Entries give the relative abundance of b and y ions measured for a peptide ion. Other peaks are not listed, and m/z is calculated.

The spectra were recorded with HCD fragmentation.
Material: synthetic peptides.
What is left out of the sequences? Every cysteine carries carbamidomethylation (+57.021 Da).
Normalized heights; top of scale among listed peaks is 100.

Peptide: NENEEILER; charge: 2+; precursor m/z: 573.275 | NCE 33
175.119 100 y(1)
244.093 49 b(2)
304.162 20 y(2)
358.136 4 b(3)
417.246 34 y(3)
516.254 4 y(8) 2+
530.330 27 y(4)
616.221 3 b(5)
659.372 38 y(5)
902.458 76 y(7)
1031.500 7 y(8)

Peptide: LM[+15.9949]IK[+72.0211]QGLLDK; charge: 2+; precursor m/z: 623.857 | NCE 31
147.113 56 y(1)
261.127 81 b(2)
262.140 54 y(2)
351.696 1 b(5) 2+
374.211 30 b(3)
375.224 25 y(3)
437.256 9 y(7) 2+
488.308 7 y(4)
493.798 19 y(8) 2+
545.329 34 y(5)
550.805 1 b(9) 2+
567.315 21 y(9) 2+
574.327 16 b(4)
673.388 53 y(6)
702.385 8 b(5)
759.407 8 b(6)
872.491 2 b(7)
873.504 75 y(7)
985.575 1 b(8)
986.588 100 y(8)
1100.602 4 b(9)
1133.623 4 y(9)

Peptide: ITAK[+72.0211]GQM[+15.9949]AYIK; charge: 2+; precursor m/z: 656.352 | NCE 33
147.113 36 y(1)
215.139 30 b(2)
260.197 16 y(2)
272.160 17 b(5) 2+
286.176 1 b(3)
409.707 1 b(7) 2+
423.260 13 y(3)
486.292 2 b(4)
494.297 12 y(4)
513.768 30 y(8) 2+
549.287 5 y(9) 2+
599.810 2 y(10) 2+
641.333 11 y(5)
769.391 17 y(6)
826.413 100 y(7)
1026.529 31 y(8)
1097.566 44 y(9)
1198.614 17 y(10)

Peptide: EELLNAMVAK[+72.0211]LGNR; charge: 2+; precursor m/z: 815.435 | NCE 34
175.119 30 y(1)
259.092 84 b(2)
289.162 4 y(2)
346.183 27 y(3)
372.177 35 b(3)
459.267 26 y(4)
485.261 3 b(4)
573.308 2 y(10) 2+
599.304 2 b(5)
659.383 24 y(5)
670.341 7 b(6)
730.421 74 y(6)
829.489 68 y(7)
960.530 95 y(8)
1031.567 61 y(9)
1145.609 100 y(10)
1171.603 2 b(10)
1258.694 32 y(11)
1371.778 7 y(12)

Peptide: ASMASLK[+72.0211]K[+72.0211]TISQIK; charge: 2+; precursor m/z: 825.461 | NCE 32
147.113 100 y(1)
159.076 50 b(2)
260.197 22 y(2)
290.117 78 b(3)
361.154 25 b(4)
388.255 23 y(3)
475.287 86 y(4)
531.779 4 b(9) 2+
545.329 5 y(8) 2+
561.270 23 b(6)
588.372 54 y(5)
689.419 75 y(6)
746.426 18 y(12) 2+
752.408 7 b(13) 2+
889.535 74 y(7)
1062.550 9 b(9)
1089.651 73 y(8)
1202.735 19 y(9)
1289.767 43 y(10)
1360.805 28 y(11)
1491.845 7 y(12)
1503.809 2 b(13)

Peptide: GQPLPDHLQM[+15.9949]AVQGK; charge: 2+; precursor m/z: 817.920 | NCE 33
147.113 17 y(1)
186.087 100 b(2)
204.134 38 y(2)
283.140 53 b(3)
332.193 29 y(3)
373.185 5 b(7) 2+
396.224 11 b(4)
431.261 12 y(4)
502.298 10 y(5)
514.271 10 y(9) 2+
620.311 51 y(11) 2+
649.334 9 y(6)
725.380 28 y(13) 2+
745.363 12 b(7)
777.392 12 y(7)
858.447 6 b(8)
890.476 8 y(8)
1027.535 7 y(9)
1142.562 9 y(10)
1204.578 6 b(11)
1239.615 66 y(11)
1303.646 10 b(12)
1352.699 6 y(12)
1431.705 7 b(13)
1449.752 9 y(13)

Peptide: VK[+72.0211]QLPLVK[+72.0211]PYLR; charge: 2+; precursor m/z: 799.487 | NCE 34
175.119 33 y(1)
288.203 3 y(2)
300.192 34 b(2)
428.250 25 b(3)
541.334 4 b(4)
548.319 10 y(4)
748.435 8 y(5)
847.504 4 y(6)
1057.641 100 y(8)
1170.724 15 y(9)
1298.783 18 y(10)

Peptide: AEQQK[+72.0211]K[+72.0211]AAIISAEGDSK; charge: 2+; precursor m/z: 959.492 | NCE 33
147.113 13 y(1)
201.087 19 b(2)
234.145 35 y(2)
329.146 29 b(3)
349.172 7 y(3)
406.193 43 y(4)
457.204 23 b(4)
535.236 33 y(5)
606.273 34 y(6)
657.320 30 b(5)
693.305 92 y(7)
731.393 3 y(13) 2+
795.423 2 y(14) 2+
806.389 73 y(8)
857.436 8 b(6)
919.473 47 y(9)
928.473 12 b(7)
990.510 73 y(10)
999.511 13 b(8)
1061.547 100 y(11)
1112.595 5 b(9)
1261.663 72 y(12)
1461.780 32 y(13)
1589.838 7 y(14)

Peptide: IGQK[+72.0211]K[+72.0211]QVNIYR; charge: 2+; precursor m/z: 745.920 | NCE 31
171.113 11 b(2)
175.119 48 y(1)
299.171 29 b(3)
338.182 48 y(2)
451.266 19 y(3)
496.780 6 y(7) 2+
499.287 20 b(4)
565.309 60 y(4)
577.332 1 b(9) 2+
596.838 20 y(8) 2+
658.864 1 b(10) 2+
660.867 7 y(9) 2+
664.378 46 y(5)
689.378 3 y(10) 2+
699.404 11 b(5)
792.436 74 y(6)
827.462 5 b(6)
926.531 3 b(7)
992.552 100 y(7)
1040.573 3 b(8)
1153.658 5 b(9)
1192.668 38 y(8)
1320.727 5 y(9)
1377.749 15 y(10)

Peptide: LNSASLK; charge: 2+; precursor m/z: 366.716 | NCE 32
147.113 29 y(1)
209.637 1 y(4) 2+
228.134 24 b(2)
253.153 1 y(5) 2+
260.197 9 y(2)
310.174 1 y(6) 2+
315.166 4 b(3)
347.229 25 y(3)
418.266 15 y(4)
473.235 3 b(5)
505.298 90 y(5)
586.320 1 b(6)
619.341 100 y(6)

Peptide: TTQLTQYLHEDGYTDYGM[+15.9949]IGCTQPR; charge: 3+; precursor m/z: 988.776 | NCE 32
175.119 100 y(1)
203.103 21 b(2)
251.143 15 y(4) 2+
272.172 74 y(2)
331.161 46 b(3)
359.669 46 y(6) 2+
400.230 39 y(3)
444.245 30 b(4)
489.728 5 y(8) 2+
501.278 22 y(4)
673.352 18 b(6)
718.330 28 y(6)
836.415 3 b(7)
939.885 7 y(16) 2+
965.429 17 b(16) 2+
1035.471 23 y(9)
1215.600 4 b(10)
1330.627 17 b(11)
1347.078 24 b(23) 2+
1387.649 47 b(12)
1414.609 7 y(12)
1651.760 8 b(14)
1749.721 3 y(15)
1766.787 4 b(15)
1986.872 4 b(17)

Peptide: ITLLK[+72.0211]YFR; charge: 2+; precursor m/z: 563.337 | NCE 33
175.119 23 y(1)
215.139 33 b(2)
322.187 9 y(2)
328.223 6 b(3)
343.187 2 y(4) 2+
399.729 9 y(5) 2+
456.271 3 y(6) 2+
485.251 30 y(3)
685.367 79 y(4)
798.451 85 y(5)
911.535 100 y(6)
1012.583 73 y(7)